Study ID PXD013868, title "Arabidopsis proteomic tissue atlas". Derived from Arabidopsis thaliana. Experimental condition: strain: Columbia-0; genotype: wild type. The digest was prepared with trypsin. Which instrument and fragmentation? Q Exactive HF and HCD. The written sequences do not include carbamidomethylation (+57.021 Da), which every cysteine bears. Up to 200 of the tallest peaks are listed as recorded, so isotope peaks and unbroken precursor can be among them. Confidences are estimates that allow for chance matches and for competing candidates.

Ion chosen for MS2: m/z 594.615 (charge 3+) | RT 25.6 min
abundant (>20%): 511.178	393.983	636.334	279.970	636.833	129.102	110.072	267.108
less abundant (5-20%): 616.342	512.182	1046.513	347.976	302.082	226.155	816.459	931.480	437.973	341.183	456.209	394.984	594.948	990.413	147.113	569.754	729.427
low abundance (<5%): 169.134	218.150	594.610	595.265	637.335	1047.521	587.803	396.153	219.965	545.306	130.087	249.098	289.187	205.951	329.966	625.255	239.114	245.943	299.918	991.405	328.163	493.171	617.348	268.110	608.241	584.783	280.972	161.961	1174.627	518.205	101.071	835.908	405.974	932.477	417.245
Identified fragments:
  147.113 y1
  218.150 y2
  289.187 y3
  417.245 y4
  545.306 y5
  616.342 y6
  729.427 y7
  816.459 y8
  931.480 y9
  1046.513 y10
  587.803 y11++
  636.334 y12++
  267.108 b2
  396.153 b3
  511.178 b4
  129.102 y1-H2O
  130.087 y1-NH3
  249.098 b2-H2O
  493.171 b4-H2O
  518.205 b9-H2O++
  239.114 a2
  226.155 int PK
  328.163 int AQQ
  341.183 int DPK
  456.209 int DPKD
  101.071 imm(Q)
  110.072 imm(H)
  268.110 b2 13C
  512.182 b4 13C
  617.348 y6 13C
  636.833 y12++ 13C
  637.335 y12++ 13C2
  932.477 y9 13C
  1047.521 y10 13C
Sequence: HEEDPKDDSIAQQAAK - 0.99
Calculated monoisotopic mass: 1780.8228 Da
Intensity explained: 68%
Bond coverage: 14 of 15
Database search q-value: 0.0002
Measured neutral mass: 1780.823 Da
Residues whose order the peaks leave open: H1-E2